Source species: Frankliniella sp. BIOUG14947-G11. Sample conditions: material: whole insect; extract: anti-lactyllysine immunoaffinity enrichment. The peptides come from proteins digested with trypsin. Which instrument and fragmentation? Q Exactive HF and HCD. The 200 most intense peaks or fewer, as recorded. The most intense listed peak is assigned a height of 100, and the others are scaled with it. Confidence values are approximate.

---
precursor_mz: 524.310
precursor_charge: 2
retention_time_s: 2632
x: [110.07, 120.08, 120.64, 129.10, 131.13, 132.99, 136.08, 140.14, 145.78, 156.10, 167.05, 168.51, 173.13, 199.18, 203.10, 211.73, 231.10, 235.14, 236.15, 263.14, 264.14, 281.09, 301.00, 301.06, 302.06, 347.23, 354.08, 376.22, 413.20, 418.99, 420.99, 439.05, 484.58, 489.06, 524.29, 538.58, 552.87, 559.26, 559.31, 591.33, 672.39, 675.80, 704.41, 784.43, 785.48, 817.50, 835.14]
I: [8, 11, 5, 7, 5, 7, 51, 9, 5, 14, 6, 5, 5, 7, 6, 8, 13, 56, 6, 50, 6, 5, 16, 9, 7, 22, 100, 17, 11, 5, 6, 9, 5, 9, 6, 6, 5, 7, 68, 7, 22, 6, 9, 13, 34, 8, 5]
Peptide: VYLLPDK(lac)K (85%); or VYLLPDKK(lac) (5%)
Too few site-determining ions to place the modification firmly.
Formula: C50H82N10O14
Matched intensity: 50%
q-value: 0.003
Observed mass: 1046.605 Da
Fragment ions for the leading candidate: 129.10 -> y1-H2O; 136.08 -> imm(Y); 235.14 -> a2; 236.15 -> a2 M+1; 263.14 -> b2; 264.14 -> b2 M+1; 347.23 -> y2; 376.22 -> b3; 413.20 -> internal PDK(lac); 559.31 -> y4; 672.39 -> y5; 785.48 -> y6